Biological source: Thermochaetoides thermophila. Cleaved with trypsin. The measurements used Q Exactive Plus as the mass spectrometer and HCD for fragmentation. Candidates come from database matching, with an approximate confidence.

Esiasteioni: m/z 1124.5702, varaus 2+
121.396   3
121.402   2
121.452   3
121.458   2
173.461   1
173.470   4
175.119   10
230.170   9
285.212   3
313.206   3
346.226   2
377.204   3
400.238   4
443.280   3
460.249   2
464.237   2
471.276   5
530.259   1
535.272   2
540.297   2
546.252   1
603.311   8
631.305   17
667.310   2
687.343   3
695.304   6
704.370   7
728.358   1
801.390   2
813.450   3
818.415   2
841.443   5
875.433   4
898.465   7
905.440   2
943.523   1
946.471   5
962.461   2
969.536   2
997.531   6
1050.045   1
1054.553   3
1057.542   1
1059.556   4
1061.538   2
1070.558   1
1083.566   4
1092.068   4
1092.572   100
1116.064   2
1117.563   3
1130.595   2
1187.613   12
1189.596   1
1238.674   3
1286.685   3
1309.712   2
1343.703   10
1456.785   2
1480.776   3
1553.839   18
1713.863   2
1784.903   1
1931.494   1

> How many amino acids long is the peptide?
20 residues.

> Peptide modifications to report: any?
Yes (a TMT 6/10/11-plex tag on the N-terminus, oxidation on M1 and carbamidomethylation on C4).

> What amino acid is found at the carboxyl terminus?
Arginine, written R.

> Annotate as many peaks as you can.
  1092.572 parent-CH4SO++
  1553.839 y16
  631.305 b4-CH4SO
  1187.613 y12
  175.119 y1
  1343.703 y14
  230.170 whole tag
  704.370 y6
  898.465 b7-CH4SO
  997.531 b8-CH4SO
  695.304 b4
  841.443 b6-CH4SO
  471.276 b3-CH4SO
  946.471 y9
  400.238 b2-CH4SO
  875.433 y8
  1059.556 y10
  1286.685 y13
  1480.776 b14-CH4SO
  377.204 b1
  1238.674 b11-CH4SO
  1054.553 b9-CH4SO
  687.343 y6-NH3
  535.272 b3
  460.249 y4
  1713.863 y17
  905.440 b6
  667.310 a4
  1456.785 y15
  1116.064 parent-NH3++
  1061.538 b8
  1130.595 y11
  1309.712 b12-CH4SO
  801.390 y7-NH3
  464.237 b2
  962.461 b7
  818.415 y7
  530.259 internal-PFGID
  1784.903 y18
  1189.596 b10
  728.358 b5-CH4SO

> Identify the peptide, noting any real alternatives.
[TMT6plex]-M[Oxidation]SAC[Carbamidomethyl]PLGVGALAGNPFGIDR (confidence 99%)

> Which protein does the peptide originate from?
argininosuccinate lyase (CTHT_0047460, G0S9W9, Chaetomium thermophilum), residues 201 to 220.

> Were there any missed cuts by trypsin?
The peptide contains none.